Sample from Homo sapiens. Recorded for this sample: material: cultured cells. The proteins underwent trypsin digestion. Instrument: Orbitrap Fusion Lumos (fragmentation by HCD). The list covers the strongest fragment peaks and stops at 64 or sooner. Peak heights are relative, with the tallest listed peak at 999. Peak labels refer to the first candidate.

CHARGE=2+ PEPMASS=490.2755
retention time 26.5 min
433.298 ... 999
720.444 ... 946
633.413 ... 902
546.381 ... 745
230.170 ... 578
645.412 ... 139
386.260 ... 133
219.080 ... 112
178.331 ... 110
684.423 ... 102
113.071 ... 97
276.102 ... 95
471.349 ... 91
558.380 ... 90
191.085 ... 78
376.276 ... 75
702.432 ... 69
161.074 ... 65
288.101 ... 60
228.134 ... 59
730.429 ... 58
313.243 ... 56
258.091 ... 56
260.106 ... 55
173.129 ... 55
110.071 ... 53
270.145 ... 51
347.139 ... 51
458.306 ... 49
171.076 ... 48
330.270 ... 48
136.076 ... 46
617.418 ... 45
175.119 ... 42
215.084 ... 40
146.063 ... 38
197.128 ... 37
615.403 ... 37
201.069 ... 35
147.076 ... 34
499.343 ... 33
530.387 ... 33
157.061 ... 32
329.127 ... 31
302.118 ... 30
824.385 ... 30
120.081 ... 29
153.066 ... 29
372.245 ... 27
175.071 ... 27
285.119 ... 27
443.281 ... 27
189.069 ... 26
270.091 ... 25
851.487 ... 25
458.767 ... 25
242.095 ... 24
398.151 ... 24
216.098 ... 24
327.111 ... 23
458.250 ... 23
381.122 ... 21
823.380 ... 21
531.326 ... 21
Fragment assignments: 147.076 [internal SS-CO], 157.061 [internal SS-H2O], 161.074 [internal GM-CO], 175.071 [internal SS], 189.069 [internal GM], 191.085 [internal MS-CO], 201.069 [internal MS-H2O], 219.080 [internal MS], 230.170 [whole tag], 242.095 [b3-H2O], 258.091 [internal GMS-H2O], 260.106 [b3], 276.102 [internal GMS], 329.127 [b4-H2O], 347.139 [b4], 433.298 [y2], 471.349 [internal LK(tmt)], 546.381 [y3], 558.380 [internal SLK(tmt)], 615.403 [y4-H2O], 633.413 [y4], 645.412 [internal SSLK(tmt)], 702.432 [y5-H2O], 720.444 [y5], 851.487 [y6]
Candidate: AGMSSLK(tmt)G (prob. 0.98)
Modified residues: a TMT 6/10/11-plex tag on K7
Molecular formula: C38[13C]4H75N10[15N]O13S
Calculated mass: 978.5371 Da
Error: -0.7 ppm
Backbone bonds with an ion: 5 of 7
Protein's organism: Homo sapiens
Precursor neutral mass: 978.536 Da
Stretches of unproven order: A1-G2, K7-G8